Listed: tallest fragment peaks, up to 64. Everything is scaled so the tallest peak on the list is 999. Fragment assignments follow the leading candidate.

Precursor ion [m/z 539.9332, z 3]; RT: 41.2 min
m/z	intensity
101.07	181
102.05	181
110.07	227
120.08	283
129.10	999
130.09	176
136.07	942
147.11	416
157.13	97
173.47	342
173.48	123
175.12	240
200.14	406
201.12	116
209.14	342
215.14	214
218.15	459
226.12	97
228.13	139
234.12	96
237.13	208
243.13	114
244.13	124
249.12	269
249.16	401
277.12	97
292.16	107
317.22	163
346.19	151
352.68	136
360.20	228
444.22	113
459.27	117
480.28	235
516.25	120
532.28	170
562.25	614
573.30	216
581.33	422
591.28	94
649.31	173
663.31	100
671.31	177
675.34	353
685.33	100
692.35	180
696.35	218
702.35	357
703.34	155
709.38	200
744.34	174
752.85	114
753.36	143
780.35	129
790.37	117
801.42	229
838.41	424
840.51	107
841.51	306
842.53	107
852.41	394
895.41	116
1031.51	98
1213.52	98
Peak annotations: [(101.07, "Imm-Q"), (102.05, "Imm-E"), (129.10, "y_1-H2O"), (130.09, "y_1-NH3"), (136.07, "Imm-Y"), (147.11, "y_1"), (200.14, "y_2-H2O"), (201.12, "y_2-NH3"), (218.15, "y_2"), (249.16, "a_2"), (317.22, "y_3"), (346.19, "y_6-H2O++"), (480.28, "y_4"), (581.33, "y_5"), (649.31, "b_5"), (671.31, "y_11++"), (692.35, "y_6-NH3"), (709.38, "y_6"), (744.34, "y_12-NH3++"), (752.85, "y_12++"), (780.35, "b_6"), (1213.52, "y_10")]
Sequence: LYKDEMEQTYVAK 99%
Mods: none | Formula: C72H112N16O24S | Monoisotopic mass: 1616.7756 Da | Precursor error: +1.3 ppm | Share of listed intensity explained: 44% | Bonds covered: 11 of 12 | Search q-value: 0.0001 | Measured neutral mass: 1616.778 Da
Probably co-isolated: EFVENVANR, charge 2, m/z 539.27; its peaks: y_1 175.12, b_2 277.12, y_3 360.20, y_4 459.27, y_5 573.30, y_6 702.35, y_7 801.42

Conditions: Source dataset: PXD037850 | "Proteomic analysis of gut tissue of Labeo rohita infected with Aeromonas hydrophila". The sample under study is from Labeo rohita. Experimental condition: material: intestine tissue; treatment: vehicle (PBS injection); time: 48 hours post infection. Enzyme: trypsin. Setup: Orbitrap Fusion, HCD.